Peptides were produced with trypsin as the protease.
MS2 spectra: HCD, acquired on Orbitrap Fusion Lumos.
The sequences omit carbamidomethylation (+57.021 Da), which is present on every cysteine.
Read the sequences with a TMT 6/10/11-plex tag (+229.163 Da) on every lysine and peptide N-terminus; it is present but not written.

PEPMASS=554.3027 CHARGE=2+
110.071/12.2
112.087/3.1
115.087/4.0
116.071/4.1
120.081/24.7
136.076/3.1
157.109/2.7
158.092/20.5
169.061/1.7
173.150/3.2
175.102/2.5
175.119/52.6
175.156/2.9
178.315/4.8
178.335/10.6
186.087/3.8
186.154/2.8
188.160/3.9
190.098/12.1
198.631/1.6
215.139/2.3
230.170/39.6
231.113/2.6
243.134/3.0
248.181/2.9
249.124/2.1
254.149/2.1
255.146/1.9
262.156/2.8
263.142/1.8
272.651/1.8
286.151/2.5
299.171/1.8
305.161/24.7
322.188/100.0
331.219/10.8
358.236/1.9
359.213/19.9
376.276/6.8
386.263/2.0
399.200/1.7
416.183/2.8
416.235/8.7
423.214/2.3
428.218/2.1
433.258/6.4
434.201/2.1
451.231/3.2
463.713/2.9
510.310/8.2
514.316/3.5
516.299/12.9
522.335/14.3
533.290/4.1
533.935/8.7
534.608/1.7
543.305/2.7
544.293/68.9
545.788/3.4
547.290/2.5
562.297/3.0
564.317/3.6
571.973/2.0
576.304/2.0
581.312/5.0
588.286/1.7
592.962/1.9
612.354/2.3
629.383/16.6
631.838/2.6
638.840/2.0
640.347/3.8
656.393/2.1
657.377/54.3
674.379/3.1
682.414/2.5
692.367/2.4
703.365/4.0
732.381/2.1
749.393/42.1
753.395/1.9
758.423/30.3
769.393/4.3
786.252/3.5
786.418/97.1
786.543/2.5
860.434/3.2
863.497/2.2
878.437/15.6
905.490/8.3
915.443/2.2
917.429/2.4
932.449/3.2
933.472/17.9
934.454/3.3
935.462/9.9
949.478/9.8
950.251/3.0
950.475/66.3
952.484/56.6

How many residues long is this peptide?
The peptide has 7 residues.

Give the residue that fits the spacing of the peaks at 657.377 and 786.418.
Delta = 129.041; match: glutamate (E) (residue mass 129.043).

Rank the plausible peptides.
DAQIEFR
Match confidence: 90%

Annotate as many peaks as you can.
175.12 = y1, 322.19 = y2, 451.23 = y3, 564.32 = y4, 692.37 = y5, 416.24 = b2, 544.29 = b3, 657.38 = b4, 786.42 = b5, 157.11 = y1-H2O, 158.09 = y1-NH3, 305.16 = y2-NH3, 434.20 = y3-NH3, 547.29 = y4-NH3, 640.35 = b4-NH3, 769.39 = b5-NH3, 516.30 = a3, 629.38 = a4, 758.42 = a5, 545.79 = p-NH3^2, 215.14 = int IE-CO, 243.13 = int IE, 112.09 = immonium R-NH3, 120.08 = immonium F, 230.17 = cleaved tag

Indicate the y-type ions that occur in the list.
y1, y2, y3, y4 and y5.